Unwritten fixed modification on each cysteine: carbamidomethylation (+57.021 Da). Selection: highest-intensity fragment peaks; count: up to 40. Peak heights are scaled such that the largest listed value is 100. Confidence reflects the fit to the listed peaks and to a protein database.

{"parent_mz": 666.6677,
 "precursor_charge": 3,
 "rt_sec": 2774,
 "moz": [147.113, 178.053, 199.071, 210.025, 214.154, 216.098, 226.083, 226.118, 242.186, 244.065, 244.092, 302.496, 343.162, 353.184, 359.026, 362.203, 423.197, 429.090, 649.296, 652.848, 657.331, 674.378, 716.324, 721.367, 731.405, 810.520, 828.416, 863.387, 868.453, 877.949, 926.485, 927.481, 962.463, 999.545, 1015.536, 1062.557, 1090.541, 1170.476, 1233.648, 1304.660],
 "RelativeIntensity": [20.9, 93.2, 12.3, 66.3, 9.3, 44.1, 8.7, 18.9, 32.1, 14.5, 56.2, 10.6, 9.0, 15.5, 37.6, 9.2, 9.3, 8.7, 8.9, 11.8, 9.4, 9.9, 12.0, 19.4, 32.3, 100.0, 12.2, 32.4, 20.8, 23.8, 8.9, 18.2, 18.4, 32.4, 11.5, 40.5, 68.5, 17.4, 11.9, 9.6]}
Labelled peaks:
- y1, 147.113
- y3, 362.203
- y6, 674.378
- y7, 731.405
- y8, 868.453
- y9, 1015.536
- y11, 1233.648
- y12, 1304.660
- y12^2+, 652.848
- y13^2+, 721.367
- y15^2+, 828.416
- y16^2+, 877.949
- b2, 244.092
- b3, 343.162
- b2-H2O, 226.083
- a2, 216.098
- internal DVHA, 423.197
Top hit: NEVDVHAAFFHGQALTNK, firm, 99%
PTMs: none; Precursor error: +2.9 ppm; Share of listed intensity explained: 32%; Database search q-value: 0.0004; Precursor neutral mass: 1996.981 Da; Cleavage: one end was not made by the enzyme

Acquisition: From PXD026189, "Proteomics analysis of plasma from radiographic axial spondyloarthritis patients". Sample origin: Homo sapiens. Recorded for this sample: material: depleted plasma; treatment: adalimumab; clinical group: axial spondyloarthritis, responder. Enzyme: trypsin. Analysis was carried out on Q Exactive HF.